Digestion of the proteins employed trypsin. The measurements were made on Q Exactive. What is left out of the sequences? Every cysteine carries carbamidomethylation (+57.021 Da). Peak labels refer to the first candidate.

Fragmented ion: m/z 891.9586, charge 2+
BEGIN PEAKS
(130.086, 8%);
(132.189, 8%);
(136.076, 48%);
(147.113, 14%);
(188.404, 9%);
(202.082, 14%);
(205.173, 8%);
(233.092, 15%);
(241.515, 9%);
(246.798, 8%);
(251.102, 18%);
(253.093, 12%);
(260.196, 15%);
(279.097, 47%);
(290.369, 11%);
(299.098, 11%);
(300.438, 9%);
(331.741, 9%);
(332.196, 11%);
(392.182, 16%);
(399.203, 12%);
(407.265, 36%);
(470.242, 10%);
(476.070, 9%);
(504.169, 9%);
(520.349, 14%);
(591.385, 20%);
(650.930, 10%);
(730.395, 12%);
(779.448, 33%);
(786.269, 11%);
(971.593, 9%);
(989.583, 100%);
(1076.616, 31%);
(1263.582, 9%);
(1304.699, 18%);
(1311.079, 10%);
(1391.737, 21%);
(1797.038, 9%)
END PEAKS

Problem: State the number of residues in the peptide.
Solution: Its length is 16 residues.

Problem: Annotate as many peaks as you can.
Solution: 989.583: y9, 136.076: immonium Y, 279.097: b2, 407.265: y3, 779.448: y7, 1076.616: y10, 1391.737: y13, 591.385: y5, 251.102: a2, 1304.699: y12, 392.182: b3, 260.196: y2, 147.113: y1, 202.082: SN internal, 520.349: y4, 399.203: PLGM internal, 332.196: ALF internal, 470.242: PLGMA internal, 130.086: y1-NH3

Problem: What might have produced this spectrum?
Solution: YDLSNNSPLGMALFLK, probability 99%

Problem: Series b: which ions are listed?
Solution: b2 and b3.